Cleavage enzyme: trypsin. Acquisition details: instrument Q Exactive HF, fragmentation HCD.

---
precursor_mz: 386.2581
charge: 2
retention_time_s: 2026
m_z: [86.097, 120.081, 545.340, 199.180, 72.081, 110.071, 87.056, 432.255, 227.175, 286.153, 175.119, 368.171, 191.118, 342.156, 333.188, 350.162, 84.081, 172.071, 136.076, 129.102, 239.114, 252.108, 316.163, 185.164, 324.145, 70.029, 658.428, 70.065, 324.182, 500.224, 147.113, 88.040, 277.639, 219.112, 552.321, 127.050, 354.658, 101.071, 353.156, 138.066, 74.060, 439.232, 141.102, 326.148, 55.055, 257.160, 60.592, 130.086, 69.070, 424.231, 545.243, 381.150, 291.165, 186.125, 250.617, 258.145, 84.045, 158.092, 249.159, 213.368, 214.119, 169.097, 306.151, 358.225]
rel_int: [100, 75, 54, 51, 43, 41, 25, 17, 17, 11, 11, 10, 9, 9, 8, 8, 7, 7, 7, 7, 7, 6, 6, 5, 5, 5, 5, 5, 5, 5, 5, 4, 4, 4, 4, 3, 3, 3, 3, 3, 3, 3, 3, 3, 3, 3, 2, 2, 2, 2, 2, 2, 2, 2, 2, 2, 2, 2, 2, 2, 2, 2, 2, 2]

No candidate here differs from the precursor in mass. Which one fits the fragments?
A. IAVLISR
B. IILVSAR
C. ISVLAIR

B.

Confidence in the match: near certain, 98%
Ions assigned: 72.081 -> imm(V); 86.097 -> imm(L/I); 158.092 -> y1-NH3+; 175.119 -> y1+; 199.180 -> a2+; 227.175 -> b2+; 258.145 -> internal VSA; 316.163 -> y3-NH3+; 333.188 -> y3+; 432.255 -> y4+; 545.340 -> y5+; 658.428 -> y6+